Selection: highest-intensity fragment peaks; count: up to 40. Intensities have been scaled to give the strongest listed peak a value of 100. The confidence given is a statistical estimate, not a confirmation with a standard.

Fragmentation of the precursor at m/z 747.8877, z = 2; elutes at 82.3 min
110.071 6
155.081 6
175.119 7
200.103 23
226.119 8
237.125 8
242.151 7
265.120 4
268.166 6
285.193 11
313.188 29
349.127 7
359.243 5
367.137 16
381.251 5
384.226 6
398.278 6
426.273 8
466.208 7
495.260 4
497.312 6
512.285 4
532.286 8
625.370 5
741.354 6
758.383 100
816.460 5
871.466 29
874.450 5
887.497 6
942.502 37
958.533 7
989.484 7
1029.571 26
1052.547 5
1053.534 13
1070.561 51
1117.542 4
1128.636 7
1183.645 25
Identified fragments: 1029.571 y(11), 367.137 b(3), 175.119 y(1), 958.533 y(10), 466.208 b(4), 1128.636 y(12), 349.127 b(3)-H2O, 887.497 y(9), 110.071 immonium H, 359.243 y(3), 816.460 y(8)
Candidate: DNHVAAAGSVVDALR - almost certain
Mods: none | Monoisotopic mass: 1493.7587 Da | Mass error: +1.5 ppm | Matched intensity: 18% | Bonds covered: 7 of 14 | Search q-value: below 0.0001 | From protein: Nicotinate-nucleotide pyrophosphorylase [carboxylating] (nadC, P9WJJ7) | Location: 173-187 | Neutral mass: 1493.761 Da | Order not shown by the fragments: D1-H3, G8-D12, A13-L14
Another precursor seems to contribute: GAALIQAIPEATQGR, 2+, precursor 748.42. Ions: 200.103 b(3), 313.188 b(4), 426.273 b(5), 532.286 y(5), 625.370 b(7), 758.383 y(7), 871.466 y(8), 942.502 y(9), 1070.561 y(10), 1183.645 y(11)

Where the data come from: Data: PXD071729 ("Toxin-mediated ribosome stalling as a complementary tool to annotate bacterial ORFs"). Organism(s): Mycobacterium tuberculosis H37Rv. The study uses induction of the ribosome-stalling toxin VapC4 in Mycobacterium tuberculosis to find newly synthesized proteins and help annotate open reading frames. A vapC4 expression plasmid was induced (or not) with anhydrotetracycline in a parental strain and a vapBC4 deletion strain, and nascent proteins were labelled and enriched. Digestion of the proteins employed trypsin. Spectrometer: Orbitrap Eclipse.